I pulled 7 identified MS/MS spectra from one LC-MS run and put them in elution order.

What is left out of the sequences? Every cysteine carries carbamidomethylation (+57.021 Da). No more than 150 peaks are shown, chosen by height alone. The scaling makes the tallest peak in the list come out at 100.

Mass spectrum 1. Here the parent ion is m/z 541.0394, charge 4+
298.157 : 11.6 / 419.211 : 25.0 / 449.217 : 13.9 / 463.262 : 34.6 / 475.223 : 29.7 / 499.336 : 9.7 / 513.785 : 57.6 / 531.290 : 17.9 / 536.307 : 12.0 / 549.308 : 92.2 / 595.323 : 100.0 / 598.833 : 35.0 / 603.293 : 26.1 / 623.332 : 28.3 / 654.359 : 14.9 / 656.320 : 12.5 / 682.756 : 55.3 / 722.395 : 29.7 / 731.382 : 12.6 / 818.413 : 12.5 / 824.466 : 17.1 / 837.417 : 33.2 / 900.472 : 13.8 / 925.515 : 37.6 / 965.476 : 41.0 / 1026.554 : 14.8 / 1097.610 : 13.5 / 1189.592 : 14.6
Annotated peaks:
595.32: y(5)
824.47: y(7)
925.52: y(8)
463.26: y(8)++
1026.55: y(9)
513.79: y(9)++
1097.61: y(10)
549.31: y(10)++
598.83: y(11)++
623.33: b(5)
722.40: b(6)
837.42: b(7)
419.21: b(7)++
965.48: b(8)
654.36: y(12)-NH3++
449.22: internal PHVD
475.22: internal PYVD
Suggested sequence: FSKPYVDQVATTTKPHVDK
Match probability: 90%
Cleavages seen: 9 of 18
Precursor neutral mass: 2160.128 Da

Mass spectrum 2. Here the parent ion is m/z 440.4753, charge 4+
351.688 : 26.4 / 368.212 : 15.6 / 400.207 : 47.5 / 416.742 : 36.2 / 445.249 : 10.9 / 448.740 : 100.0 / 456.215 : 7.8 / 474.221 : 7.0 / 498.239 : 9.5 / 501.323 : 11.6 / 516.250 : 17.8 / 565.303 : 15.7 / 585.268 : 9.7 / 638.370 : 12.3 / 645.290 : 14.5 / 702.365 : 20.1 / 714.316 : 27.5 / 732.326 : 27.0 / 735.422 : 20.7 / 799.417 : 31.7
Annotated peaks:
565.30: y(5)
702.37: y(6)
351.69: y(6)++
799.42: y(7)
400.21: y(7)++
448.74: y(8)++
638.37: y(6)-CH4SO
735.42: y(7)-CH4SO
368.21: y(7)-CH4SO++
416.74: y(8)-CH4SO++
516.25: b(4)-H2O
645.29: b(5)-H2O
732.33: b(6)-H2O
474.22: internal KEES
Suggested sequence: EFKEESIPPHLM(+15.99)TGK
Match probability: 90%
Cleavages seen: 4 of 14
Precursor neutral mass: 1757.872 Da

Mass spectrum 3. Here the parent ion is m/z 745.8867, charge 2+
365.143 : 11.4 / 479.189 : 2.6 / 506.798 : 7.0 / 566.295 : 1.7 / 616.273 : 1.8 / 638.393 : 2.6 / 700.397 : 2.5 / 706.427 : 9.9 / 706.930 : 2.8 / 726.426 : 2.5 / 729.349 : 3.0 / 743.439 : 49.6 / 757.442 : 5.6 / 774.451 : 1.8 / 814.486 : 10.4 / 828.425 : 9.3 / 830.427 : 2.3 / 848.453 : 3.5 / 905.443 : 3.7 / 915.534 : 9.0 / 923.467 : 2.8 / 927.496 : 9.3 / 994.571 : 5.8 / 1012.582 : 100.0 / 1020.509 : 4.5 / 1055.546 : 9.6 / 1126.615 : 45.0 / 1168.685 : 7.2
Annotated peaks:
743.44: y(7)
814.49: y(8)
915.53: y(9)
1012.58: y(10)
506.80: y(10)++
1126.62: y(11)
365.14: b(3)
479.19: b(4)
726.43: y(7)-NH3
994.57: y(10)-H2O
Suggested sequence: NSYNPTAPGTVITR
Match probability: 90%
Cleavages seen: 5 of 13
Precursor neutral mass: 1489.759 Da

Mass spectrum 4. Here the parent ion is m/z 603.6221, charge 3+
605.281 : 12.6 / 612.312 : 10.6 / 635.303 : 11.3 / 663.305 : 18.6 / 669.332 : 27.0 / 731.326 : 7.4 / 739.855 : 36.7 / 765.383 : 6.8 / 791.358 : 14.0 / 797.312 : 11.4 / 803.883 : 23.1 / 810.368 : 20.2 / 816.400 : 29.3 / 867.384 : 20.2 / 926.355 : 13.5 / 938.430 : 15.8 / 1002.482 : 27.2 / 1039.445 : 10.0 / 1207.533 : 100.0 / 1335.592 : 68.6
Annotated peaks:
612.31: y(6)
669.33: y(7)
816.40: y(8)
1002.48: y(9)
739.86: y(13)++
803.88: y(15)++
663.31: internal PQNHW
810.37: internal PQNHWF
Suggested sequence: TTGAPQNHWFGPAGDPR
Match probability: 90%
Cleavages seen: 6 of 16
Precursor neutral mass: 1807.844 Da

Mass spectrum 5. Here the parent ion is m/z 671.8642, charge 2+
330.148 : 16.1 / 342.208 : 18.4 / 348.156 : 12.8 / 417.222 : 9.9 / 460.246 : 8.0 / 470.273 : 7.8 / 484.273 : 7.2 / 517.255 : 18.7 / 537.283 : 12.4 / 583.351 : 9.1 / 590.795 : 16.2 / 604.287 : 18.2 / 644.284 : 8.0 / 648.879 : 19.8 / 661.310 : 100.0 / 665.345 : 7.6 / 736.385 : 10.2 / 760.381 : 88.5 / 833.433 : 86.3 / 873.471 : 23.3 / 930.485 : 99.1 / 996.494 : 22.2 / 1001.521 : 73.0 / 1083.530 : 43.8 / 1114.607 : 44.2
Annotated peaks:
517.26: y(5)
604.29: y(6)
661.31: y(7)
760.38: y(8)
873.47: y(9)
930.49: y(10)
1001.52: y(11)
1114.61: y(12)
342.21: b(3)
583.35: b(6)
644.28: y(7)-NH3
Suggested sequence: VELAGLVGSGPMGR
Match probability: 99%
Cleavages seen: 8 of 13
Precursor neutral mass: 1341.714 Da

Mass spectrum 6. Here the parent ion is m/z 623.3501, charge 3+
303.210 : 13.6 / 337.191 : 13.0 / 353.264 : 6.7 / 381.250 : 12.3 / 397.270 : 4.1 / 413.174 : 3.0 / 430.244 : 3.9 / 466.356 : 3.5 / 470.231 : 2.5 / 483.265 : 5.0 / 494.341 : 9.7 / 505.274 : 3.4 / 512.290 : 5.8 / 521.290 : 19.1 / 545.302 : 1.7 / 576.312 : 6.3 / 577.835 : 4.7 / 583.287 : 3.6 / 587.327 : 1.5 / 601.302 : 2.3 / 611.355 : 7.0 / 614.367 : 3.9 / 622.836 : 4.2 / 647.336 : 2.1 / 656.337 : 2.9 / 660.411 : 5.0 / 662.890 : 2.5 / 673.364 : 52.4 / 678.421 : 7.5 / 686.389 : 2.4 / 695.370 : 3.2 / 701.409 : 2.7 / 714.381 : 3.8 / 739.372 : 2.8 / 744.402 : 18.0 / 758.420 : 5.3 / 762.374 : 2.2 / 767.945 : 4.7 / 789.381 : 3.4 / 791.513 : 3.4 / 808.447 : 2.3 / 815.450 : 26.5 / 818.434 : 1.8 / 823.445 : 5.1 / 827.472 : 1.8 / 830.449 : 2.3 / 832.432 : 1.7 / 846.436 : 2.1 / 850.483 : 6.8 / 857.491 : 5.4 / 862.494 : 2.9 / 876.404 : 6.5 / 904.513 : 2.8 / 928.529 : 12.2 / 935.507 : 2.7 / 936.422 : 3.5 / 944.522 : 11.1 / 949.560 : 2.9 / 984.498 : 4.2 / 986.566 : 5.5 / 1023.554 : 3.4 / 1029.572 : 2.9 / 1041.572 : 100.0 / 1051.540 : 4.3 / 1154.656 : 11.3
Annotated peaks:
303.21: y(2)
505.27: y(4)
576.31: y(5)
673.36: y(6)
337.19: y(6)++
744.40: y(7)
857.49: y(8)
944.52: y(9)
1041.57: y(10)
521.29: y(10)++
1154.66: y(11)
577.84: y(11)++
662.89: y(13)++
767.95: y(15)++
601.30: b(6)
714.38: b(7)
827.47: b(8)
656.34: y(6)-NH3
1023.55: y(10)-H2O
512.29: y(10)-H2O++
583.29: b(6)-H2O
686.39: a(7)
381.25: internal PLGI
Suggested sequence: EGFPLGIIPSLAPASDKR
Match probability: 99%
Cleavages seen: 12 of 17
Precursor neutral mass: 1867.028 Da

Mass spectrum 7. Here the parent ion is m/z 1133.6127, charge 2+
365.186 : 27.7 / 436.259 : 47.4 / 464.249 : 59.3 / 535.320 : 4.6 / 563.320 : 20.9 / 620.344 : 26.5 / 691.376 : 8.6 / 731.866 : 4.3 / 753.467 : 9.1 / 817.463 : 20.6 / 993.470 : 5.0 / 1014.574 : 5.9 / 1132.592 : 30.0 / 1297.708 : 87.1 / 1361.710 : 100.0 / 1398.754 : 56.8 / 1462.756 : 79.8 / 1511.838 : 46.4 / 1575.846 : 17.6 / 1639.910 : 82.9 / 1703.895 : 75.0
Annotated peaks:
817.46: y(7)
1361.71: y(11)
1462.76: y(12)
1575.85: y(13)
1703.90: y(15)
365.19: b(4)
464.25: b(5)
563.32: b(6)
620.34: b(7)
691.38: b(8)
753.47: y(7)-CH4SO
1014.57: y(9)-CH4SO
1297.71: y(11)-CH4SO
1398.75: y(12)-CH4SO
1511.84: y(13)-CH4SO
1639.91: y(15)-CH4SO
436.26: a(5)
Suggested sequence: (-17.03)-QPVGVVGAITPWNFPLAM(+15.99)ITR
Match probability: 90%
Cleavages seen: 8 of 20
Precursor neutral mass: 2265.211 Da

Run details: The sample originates from Arabidopsis thaliana. The peptides come from proteins digested with trypsin. Spectra were acquired on Q Exactive.